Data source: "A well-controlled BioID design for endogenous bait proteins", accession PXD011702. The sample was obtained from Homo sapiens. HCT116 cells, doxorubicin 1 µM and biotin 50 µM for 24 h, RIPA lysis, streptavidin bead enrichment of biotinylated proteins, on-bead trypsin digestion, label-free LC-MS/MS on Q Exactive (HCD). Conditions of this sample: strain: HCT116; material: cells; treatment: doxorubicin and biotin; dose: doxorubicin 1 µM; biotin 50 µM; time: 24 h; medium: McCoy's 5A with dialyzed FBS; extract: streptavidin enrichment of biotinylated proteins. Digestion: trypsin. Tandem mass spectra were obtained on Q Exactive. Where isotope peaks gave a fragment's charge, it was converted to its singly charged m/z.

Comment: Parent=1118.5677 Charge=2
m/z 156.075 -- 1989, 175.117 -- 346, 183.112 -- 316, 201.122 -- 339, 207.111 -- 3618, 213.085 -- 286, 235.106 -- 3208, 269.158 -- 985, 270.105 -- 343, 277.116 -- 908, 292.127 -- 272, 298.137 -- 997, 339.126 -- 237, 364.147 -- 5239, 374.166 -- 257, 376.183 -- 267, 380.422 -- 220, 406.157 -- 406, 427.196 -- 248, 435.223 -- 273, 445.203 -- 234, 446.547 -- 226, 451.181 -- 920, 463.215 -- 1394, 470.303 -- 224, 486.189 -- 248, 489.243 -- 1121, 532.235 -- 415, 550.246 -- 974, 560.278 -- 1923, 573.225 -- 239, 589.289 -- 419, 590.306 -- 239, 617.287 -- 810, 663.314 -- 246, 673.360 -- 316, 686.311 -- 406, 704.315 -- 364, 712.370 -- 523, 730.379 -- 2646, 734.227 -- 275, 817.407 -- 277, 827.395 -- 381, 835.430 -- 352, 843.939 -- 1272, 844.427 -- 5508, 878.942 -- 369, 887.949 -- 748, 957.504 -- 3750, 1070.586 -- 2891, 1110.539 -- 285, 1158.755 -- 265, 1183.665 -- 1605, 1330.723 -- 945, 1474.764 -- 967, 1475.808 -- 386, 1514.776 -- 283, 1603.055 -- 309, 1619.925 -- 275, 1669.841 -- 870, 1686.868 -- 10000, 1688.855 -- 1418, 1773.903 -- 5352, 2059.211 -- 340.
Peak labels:
mz,ion
156.08,y1 +H
269.16,y2 +L
489.24,y4 +GY
560.28,y5 +A
673.36,y6 +I
730.38,y7 +G
844.43,y8 +N
957.50,y9 +I
1070.59,y10 +L
1183.67,y11 +L
1686.87,y16
843.94,y16++
1773.90,y17 +S
235.11,b2 +SF
364.15,b3 +E
463.22,b4 +V
550.25,b5 +S
827.40,y8-NH3
1669.84,y16-NH3
835.43,y16-NH3++
878.94,y17-NH3++
445.20,b4-H2O
532.24,b5-H2O
207.11,a2
435.22,a4
213.09,PD internal
270.11,PDG internal
277.12,FE internal
292.13,GSF internal
376.18,FEV internal
617.29,PDGSFL internal
Putative peptide: SFEVSPDGSFLLINGIAGYLH
Assignment confidence: highly likely
Chemical formula: C104H154N24O31
Error: -0.2 ppm
Explained intensity: 81%
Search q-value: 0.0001
Protein match: U3 small nucleolar RNA-associated protein 18 homolog (UTP18, Q9Y5J1)
Species: Homo sapiens
Termini: one end was not made by the enzyme
Order not fixed by the main ion series: S1-F2, P6-F10, G18-Y19